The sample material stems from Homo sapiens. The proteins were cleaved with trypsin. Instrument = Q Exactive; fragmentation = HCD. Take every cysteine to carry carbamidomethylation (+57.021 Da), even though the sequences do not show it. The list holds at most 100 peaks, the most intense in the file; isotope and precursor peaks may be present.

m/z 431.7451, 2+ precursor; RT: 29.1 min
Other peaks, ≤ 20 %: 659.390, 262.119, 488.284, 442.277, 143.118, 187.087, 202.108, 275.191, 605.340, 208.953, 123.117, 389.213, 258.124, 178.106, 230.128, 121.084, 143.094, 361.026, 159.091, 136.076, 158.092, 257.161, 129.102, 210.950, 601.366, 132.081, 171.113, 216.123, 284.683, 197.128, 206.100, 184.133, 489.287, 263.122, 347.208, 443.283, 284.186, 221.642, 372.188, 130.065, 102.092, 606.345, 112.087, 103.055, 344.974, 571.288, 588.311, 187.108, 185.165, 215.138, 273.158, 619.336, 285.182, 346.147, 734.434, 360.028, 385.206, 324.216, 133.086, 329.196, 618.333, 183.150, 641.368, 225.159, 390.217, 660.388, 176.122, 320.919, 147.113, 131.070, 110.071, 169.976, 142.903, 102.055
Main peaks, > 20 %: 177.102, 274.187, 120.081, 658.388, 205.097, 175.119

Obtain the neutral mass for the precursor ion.
Applying (m/z − 1.00728) × 2 yields 861.476 Da.

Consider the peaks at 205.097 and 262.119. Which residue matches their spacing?
Delta = 57.022; match: glycine (G) (residue mass 57.021).

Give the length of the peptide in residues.
8 residues long.

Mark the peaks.
175.12 (y1), 274.19 (y2), 389.21 (y3), 488.28 (y4), 601.37 (y5), 658.39 (y6), 205.10 (b2), 262.12 (b3), 158.09 (y1-NH3), 257.16 (y2-NH3), 372.19 (y3-NH3), 641.37 (y6-NH3), 187.09 (b2-H2O), 571.29 (b6-H2O), 177.10 (a2), 143.12 (int(GL-CO)), 171.11 (int(GL)), 385.21 (int(GLVD)), 112.09 (imm. R-NH3), 120.08 (imm. F), 121.08 (imm. F isotope), 176.12 (y1 isotope), 178.11 (a2 isotope), 206.10 (b2 isotope), 263.12 (b3 isotope), 275.19 (y2 isotope), 390.22 (y3 isotope), 489.29 (y4 isotope), 659.39 (y6 isotope), 660.39 (y6 2nd isotope)

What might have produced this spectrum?
GFGLVDVR, 99%

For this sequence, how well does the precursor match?
m/z (calc) = 431.7427; error = +5.6 ppm.